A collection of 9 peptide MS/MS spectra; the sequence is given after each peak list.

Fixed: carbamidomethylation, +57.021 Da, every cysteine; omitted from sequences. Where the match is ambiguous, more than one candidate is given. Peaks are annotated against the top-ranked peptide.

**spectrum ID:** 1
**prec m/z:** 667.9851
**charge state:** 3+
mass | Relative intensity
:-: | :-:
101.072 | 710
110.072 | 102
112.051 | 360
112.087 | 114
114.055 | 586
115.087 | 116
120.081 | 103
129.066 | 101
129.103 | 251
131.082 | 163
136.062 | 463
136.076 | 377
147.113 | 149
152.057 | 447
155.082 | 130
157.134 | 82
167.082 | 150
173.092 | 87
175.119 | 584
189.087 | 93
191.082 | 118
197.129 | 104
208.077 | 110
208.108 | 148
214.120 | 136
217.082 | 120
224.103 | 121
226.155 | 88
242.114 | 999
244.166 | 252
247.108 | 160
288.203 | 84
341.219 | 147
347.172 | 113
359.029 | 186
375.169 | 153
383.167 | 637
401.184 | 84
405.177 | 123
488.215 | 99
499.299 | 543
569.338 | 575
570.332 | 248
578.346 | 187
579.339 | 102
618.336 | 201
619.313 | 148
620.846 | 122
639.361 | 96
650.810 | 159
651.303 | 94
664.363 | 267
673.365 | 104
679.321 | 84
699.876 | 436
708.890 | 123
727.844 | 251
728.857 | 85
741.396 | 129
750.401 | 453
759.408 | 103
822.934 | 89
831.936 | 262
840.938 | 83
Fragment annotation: 242.114 -> b2, 101.072 -> Imm-Q, 114.055 -> b1, 175.119 -> y1, 499.299 -> y4, 750.401 -> y15-H3PO4 2+, 699.876 -> y14-H3PO4 2+, 136.076 -> Imm-Y, 664.363 -> y13-H3PO4 2+, 831.936 -> y16-H3PO4 2+, 214.120 -> a2, 405.177 -> b3, 620.846 -> y12-H3PO4 2+, 224.103 -> b2-H2O, 112.087 -> Imm-R-NH3, 488.215 -> b4-H2O, 639.361 -> y6-H3PO4, 288.203 -> y2
Best hit: [Acetyl]-AQYTASTGSSLRAS[Phospho]PNLR
Confidence: 0.95
Lower-ranked matches: nothing close
Modified residues: acetylation on the N-terminus and phosphorylation on S14; Theoretical neutral mass: 2000.9317 Da; Precursor mass error: +0.9 ppm; Organism: Neurospora crassa; Precursor neutral mass: 2000.933 Da

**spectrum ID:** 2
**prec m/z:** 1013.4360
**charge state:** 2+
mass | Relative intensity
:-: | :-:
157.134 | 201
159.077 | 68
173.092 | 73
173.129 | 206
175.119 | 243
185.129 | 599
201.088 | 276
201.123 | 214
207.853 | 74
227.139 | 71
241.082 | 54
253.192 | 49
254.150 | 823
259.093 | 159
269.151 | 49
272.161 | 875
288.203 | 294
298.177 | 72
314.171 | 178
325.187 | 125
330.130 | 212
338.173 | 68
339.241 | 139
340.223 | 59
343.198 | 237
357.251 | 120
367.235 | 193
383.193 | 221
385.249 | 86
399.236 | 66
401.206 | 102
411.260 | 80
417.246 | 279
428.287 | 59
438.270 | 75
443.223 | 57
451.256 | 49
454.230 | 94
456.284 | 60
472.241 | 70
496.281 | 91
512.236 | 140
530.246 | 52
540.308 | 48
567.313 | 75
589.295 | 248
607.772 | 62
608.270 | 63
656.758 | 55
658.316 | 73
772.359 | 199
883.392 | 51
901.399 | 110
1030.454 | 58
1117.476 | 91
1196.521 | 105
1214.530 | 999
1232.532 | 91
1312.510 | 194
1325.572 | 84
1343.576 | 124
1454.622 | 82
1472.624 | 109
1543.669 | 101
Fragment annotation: 1214.530 -> y11-H3PO4, 272.161 -> b3, 254.150 -> b3-H2O, 185.129 -> b2, 288.203 -> y2, 417.246 -> y3, 201.088 -> int. AE, 589.295 -> y5, 175.119 -> y1, 343.198 -> int. ASLA, 201.123 -> int. SL, 330.130 -> int. AEE, 173.129 -> int. SL-CO, 157.134 -> a2, 772.359 -> y7-H3PO4, 1312.510 -> y11, 367.235 -> b4-H2O, 314.171 -> int. LAE, 259.093 -> int. EE, 1343.576 -> y12-H3PO4, 357.251 -> a4, 901.399 -> y8-H3PO4, 1472.624 -> y13-H3PO4, 401.206 -> int. SLAE, 1117.476 -> y10-H3PO4, 385.249 -> b4, 567.313 -> b6-H2O, 438.270 -> b5-H2O, 173.092 -> int. AE-CO, 658.316 -> y6-H3PO4, 159.077 -> int. AS, 399.236 -> y3-H2O, 608.270 -> y11-H3PO4 2+ isotope, 607.772 -> y11-H3PO4 2+, 456.284 -> b5, 428.287 -> a5, 1030.454 -> y9-H3PO4, 656.758 -> y11 2+, 241.082 -> int. EE-H2O
Best hit: LASLAEEPSEENS[Phospho]GDELR
Confidence: 0.99
Lower-ranked matches: nothing close
Modified residues: phosphorylation on S13; Theoretical neutral mass: 2024.8576 Da; Precursor mass error: -0.1 ppm; Organism: Neurospora crassa; Precursor neutral mass: 2024.857 Da

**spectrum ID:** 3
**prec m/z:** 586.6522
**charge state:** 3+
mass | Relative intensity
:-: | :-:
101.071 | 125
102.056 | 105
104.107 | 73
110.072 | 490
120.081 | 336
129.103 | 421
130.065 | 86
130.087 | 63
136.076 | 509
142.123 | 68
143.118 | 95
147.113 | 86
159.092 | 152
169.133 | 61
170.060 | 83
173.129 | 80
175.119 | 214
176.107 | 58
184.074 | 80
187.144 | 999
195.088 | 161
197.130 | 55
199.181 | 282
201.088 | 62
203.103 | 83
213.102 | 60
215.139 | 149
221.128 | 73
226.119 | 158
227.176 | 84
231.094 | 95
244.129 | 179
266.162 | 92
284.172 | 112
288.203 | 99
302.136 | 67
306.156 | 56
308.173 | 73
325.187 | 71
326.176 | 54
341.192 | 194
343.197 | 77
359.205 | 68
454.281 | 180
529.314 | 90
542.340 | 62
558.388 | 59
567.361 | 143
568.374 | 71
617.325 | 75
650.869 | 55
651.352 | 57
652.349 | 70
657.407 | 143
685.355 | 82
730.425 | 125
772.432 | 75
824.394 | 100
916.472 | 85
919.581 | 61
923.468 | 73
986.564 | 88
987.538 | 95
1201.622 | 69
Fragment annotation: 187.144 -> a2, 136.076 -> Imm-Y, 110.072 -> Imm-H, 129.103 -> y1-H2O, 341.192 -> y3, 454.281 -> y4, 215.139 -> b2, 567.361 -> y5, 730.425 -> y6, 284.172 -> y2, 102.056 -> Imm-E, 266.162 -> y2-H2O, 147.113 -> y1, 343.197 -> int. DKV, 308.173 -> int. LGH, 1201.622 -> y11, 130.087 -> y1-NH3, 197.130 -> b2-H2O
Best hit: TIDKVGGLDEYLLGHK
Confidence: 0.99
Lower-ranked matches: nothing close
Modified residues: none; Theoretical neutral mass: 1756.9359 Da; Precursor mass error: -0.7 ppm; Organism: Neurospora crassa; Precursor neutral mass: 1756.935 Da

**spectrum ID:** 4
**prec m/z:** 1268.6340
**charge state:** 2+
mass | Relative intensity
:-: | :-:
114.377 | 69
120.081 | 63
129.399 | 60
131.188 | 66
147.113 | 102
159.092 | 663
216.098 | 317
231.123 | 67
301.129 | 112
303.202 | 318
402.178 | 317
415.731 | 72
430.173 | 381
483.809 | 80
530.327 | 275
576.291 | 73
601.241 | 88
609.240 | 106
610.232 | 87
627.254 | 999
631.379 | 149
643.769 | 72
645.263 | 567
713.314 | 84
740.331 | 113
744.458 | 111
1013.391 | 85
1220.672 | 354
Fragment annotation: 627.254 -> b6-H2O, 159.092 -> Imm-W, 645.263 -> b6, 430.173 -> b4, 1220.672 -> y11, 303.202 -> y3, 216.098 -> a3, 402.178 -> a4, 530.327 -> y5, 631.379 -> y6, 740.331 -> b7-H2O, 301.129 -> int. WN, 744.458 -> y7, 147.113 -> y1, 120.081 -> Imm-F
Best hit: [Acetyl]-SGGWNTIESDAGVFTDLLTNLGVK
Confidence: 0.90
Lower-ranked matches: nothing close
Modified residues: acetylation on the N-terminus; Theoretical neutral mass: 2535.2493 Da; Precursor mass error: +1.6 ppm; Organism: Neurospora crassa; Precursor neutral mass: 2535.253 Da

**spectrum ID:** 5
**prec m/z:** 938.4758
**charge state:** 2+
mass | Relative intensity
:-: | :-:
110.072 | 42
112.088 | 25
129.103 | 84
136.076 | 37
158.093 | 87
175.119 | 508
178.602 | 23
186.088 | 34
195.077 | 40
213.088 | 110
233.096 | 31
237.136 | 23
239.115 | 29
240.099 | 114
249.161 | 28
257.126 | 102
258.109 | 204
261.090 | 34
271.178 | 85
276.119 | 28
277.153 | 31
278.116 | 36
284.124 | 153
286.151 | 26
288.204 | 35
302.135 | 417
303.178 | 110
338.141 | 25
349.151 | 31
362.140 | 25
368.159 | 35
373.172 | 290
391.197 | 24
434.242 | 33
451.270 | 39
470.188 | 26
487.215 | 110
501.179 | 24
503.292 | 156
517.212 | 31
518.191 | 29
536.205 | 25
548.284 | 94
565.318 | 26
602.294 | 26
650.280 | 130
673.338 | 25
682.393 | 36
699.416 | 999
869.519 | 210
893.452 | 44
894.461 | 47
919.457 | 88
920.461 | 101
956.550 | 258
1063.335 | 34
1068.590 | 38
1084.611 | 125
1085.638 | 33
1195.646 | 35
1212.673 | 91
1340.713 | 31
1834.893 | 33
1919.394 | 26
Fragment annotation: 699.416 -> y6, 175.119 -> y1, 956.550 -> y9, 869.519 -> y8, 258.109 -> b3-H2O, 503.292 -> y4, 1084.611 -> y10, 303.178 -> y2, 257.126 -> int. QQ, 1212.673 -> y11, 158.093 -> y1-NH3, 682.393 -> y6-NH3, 1195.646 -> y11-NH3, 261.090 -> int. ME, 233.096 -> int. TM, 1340.713 -> y12, 518.191 -> b5-H2O, 276.119 -> b3, 286.151 -> y2-NH3, 536.205 -> b5, 112.088 -> Imm-R-NH3, 362.140 -> int. TME
Best hit: SSTMEQQQSGIPVSIQR
Confidence: 0.90
Lower-ranked matches: nothing close
Modified residues: none; Theoretical neutral mass: 1874.9156 Da; Precursor mass error: +11.4 ppm; Organism: Neurospora crassa; Precursor neutral mass: 1874.937 Da

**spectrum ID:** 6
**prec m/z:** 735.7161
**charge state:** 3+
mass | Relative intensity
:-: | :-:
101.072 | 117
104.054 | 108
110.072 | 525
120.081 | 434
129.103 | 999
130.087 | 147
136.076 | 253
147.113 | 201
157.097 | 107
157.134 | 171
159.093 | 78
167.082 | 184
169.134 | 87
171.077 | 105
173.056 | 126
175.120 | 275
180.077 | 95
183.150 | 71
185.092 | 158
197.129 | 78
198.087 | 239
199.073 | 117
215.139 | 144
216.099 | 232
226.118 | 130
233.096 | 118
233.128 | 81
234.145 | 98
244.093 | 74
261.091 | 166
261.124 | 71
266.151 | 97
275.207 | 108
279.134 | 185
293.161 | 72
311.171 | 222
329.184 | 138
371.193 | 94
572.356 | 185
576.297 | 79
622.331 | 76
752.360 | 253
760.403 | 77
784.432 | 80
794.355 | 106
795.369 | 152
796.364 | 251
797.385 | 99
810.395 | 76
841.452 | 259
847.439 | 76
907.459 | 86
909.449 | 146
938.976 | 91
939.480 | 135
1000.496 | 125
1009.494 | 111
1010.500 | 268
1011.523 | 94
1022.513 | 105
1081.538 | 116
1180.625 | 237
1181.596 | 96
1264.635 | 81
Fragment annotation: 129.103 -> y1-H2O, 120.081 -> Imm-F, 198.087 -> b2-H2O, 216.099 -> b2, 311.171 -> b3-H2O, 147.113 -> y1, 130.087 -> y1-NH3, 329.184 -> b3, 939.480 -> y16 2+ isotope, 101.072 -> a1, 199.073 -> b2-NH3, 275.207 -> y2, 1022.513 -> y8, 371.193 -> int. PSVS, 938.976 -> y16 2+, 1264.635 -> y10, 810.395 -> b8-H2O
Best hit: QSLPSVSELNKDNIEEFKK
Confidence: 0.90
Lower-ranked matches: nothing close
Modified residues: none; Theoretical neutral mass: 2204.1325 Da; Precursor mass error: -2.7 ppm; Organism: Neurospora crassa; Precursor neutral mass: 2204.126 Da

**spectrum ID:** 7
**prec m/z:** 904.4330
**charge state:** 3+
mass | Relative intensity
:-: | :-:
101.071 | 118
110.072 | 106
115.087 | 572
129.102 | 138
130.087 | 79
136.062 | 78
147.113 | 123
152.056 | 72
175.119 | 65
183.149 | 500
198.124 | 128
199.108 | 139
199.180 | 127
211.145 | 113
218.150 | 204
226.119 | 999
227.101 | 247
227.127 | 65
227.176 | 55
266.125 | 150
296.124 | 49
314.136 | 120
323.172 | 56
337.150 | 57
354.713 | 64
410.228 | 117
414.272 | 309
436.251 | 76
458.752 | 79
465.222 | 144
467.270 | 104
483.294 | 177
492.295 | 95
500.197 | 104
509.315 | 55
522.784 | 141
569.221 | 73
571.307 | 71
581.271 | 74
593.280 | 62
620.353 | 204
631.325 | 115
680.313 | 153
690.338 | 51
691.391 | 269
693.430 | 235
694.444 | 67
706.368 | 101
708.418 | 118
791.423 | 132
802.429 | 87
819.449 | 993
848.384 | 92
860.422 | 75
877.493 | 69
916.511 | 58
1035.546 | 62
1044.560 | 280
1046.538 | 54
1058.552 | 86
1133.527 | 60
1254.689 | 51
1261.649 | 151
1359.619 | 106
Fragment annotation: 226.119 -> int. QP, 819.449 -> b7, 183.149 -> int. PL-CO, 414.272 -> y4, 1044.560 -> b9, 691.391 -> b6, 227.101 -> int. PE, 693.430 -> y7-H3PO4, 620.353 -> b5, 218.150 -> y2, 483.294 -> y5-H3PO4, 680.313 -> y13-H3PO4 2+, 266.125 -> int. QH, 465.222 -> int. QHQA, 522.784 -> b9 2+, 199.108 -> int. PE-CO, 129.102 -> y1-H2O, 198.124 -> int. QP-CO, 199.180 -> a2, 147.113 -> y1, 314.136 -> int. PES, 101.071 -> Imm-Q, 410.228 -> b7 2+, 211.145 -> int. PL, 110.072 -> Imm-H, 1359.619 -> y13-H3PO4, 500.197 -> int. PESAD, 492.295 -> b4, 802.429 -> b7-NH3, 458.752 -> b8 2+, 130.087 -> y1-NH3, 860.422 -> y8-H3PO4, 581.271 -> y5, 571.307 -> b10 2+, 1133.527 -> y11-H3PO4, 323.172 -> int. PQP, 227.176 -> b2, 1254.689 -> b11, 296.124 -> int. PES-H2O
Best hit: ILQHQAQPQPLPESADS[Phospho]PLS[Phospho]PVAK
Confidence: 0.95
Lower-ranked matches: nothing close
Modified residues: phosphorylation on S17 and phosphorylation on S20; Theoretical neutral mass: 2710.2769 Da; Precursor mass error: +0.1 ppm; Organism: Neurospora crassa; Precursor neutral mass: 2710.277 Da

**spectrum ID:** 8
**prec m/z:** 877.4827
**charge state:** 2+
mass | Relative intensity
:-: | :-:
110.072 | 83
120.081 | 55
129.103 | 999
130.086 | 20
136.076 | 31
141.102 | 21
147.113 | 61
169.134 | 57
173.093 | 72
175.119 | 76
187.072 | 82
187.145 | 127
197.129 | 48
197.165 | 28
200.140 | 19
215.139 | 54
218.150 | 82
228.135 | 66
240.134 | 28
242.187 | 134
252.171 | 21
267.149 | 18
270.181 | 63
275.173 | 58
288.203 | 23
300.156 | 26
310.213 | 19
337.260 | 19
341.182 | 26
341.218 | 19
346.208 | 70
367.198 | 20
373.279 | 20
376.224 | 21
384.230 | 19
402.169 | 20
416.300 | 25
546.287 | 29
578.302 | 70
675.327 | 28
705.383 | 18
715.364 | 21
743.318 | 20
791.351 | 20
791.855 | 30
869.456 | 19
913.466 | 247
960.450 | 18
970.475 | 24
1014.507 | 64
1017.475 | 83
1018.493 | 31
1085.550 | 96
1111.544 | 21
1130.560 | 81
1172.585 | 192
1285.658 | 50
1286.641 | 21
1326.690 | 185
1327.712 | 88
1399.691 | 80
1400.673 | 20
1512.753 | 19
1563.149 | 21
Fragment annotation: 913.466 -> y8, 1172.585 -> y11, 242.187 -> b2, 1085.550 -> y10, 110.072 -> Imm-H, 1399.691 -> y13, 175.119 -> y1, 578.302 -> y5, 1014.507 -> y9, 120.081 -> Imm-F, 1285.658 -> y12, 300.156 -> int. TPT, 715.364 -> y6, 341.218 -> int. LNL, 337.260 -> b3-H2O
Best hit: IKLNLSATPTHGAQFR
Confidence: 0.90
Lower-ranked matches: nothing close
Modified residues: none; Theoretical neutral mass: 1752.9635 Da; Precursor mass error: -7.2 ppm; Organism: Neurospora crassa; Precursor neutral mass: 1752.951 Da

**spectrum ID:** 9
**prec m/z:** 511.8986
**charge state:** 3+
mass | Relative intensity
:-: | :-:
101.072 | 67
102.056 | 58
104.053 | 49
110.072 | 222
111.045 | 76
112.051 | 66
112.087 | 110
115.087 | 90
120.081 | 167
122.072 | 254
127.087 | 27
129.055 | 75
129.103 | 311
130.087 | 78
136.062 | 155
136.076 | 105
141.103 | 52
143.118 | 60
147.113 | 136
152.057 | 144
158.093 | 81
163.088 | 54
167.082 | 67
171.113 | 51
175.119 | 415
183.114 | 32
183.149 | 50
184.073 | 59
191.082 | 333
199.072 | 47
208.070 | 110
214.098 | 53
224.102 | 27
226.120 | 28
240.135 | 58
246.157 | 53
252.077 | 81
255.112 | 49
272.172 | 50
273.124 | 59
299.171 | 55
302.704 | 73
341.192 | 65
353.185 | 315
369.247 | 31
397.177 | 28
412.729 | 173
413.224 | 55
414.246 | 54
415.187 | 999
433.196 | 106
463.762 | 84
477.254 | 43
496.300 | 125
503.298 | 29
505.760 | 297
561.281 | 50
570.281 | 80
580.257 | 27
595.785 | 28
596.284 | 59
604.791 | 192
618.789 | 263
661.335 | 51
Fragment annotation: 175.119 -> y1, 505.760 -> y9 2+, 110.072 -> Imm-H, 604.791 -> y11-H3PO4 2+, 412.729 -> y7 2+, 496.300 -> y4, 112.087 -> Imm-R-NH3, 158.093 -> y1-NH3, 570.281 -> y10 2+, 102.056 -> Imm-E, 246.157 -> y2, 661.335 -> y12-H3PO4 2+, 561.281 -> y10-H2O 2+, 477.254 -> y8 2+, 595.785 -> b12-H3PO4 2+
Best hit: GGLS[Phospho]EGEGRDHIAR
Confidence: 0.99
Lower-ranked matches: nothing close
Modified residues: phosphorylation on S4; Theoretical neutral mass: 1532.6733 Da; Precursor mass error: +0.4 ppm; Organism: Neurospora crassa; Precursor neutral mass: 1532.674 Da

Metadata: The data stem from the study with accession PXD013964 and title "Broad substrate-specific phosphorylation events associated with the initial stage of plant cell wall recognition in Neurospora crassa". The sample was obtained from Neurospora crassa. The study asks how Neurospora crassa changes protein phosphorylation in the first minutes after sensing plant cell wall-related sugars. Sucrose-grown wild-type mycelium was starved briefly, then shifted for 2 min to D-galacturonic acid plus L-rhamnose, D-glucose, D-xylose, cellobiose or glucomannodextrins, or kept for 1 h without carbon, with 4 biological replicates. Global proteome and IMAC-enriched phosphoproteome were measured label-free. Digestion enzyme: trypsin. Instrument for these spectra: Q Exactive.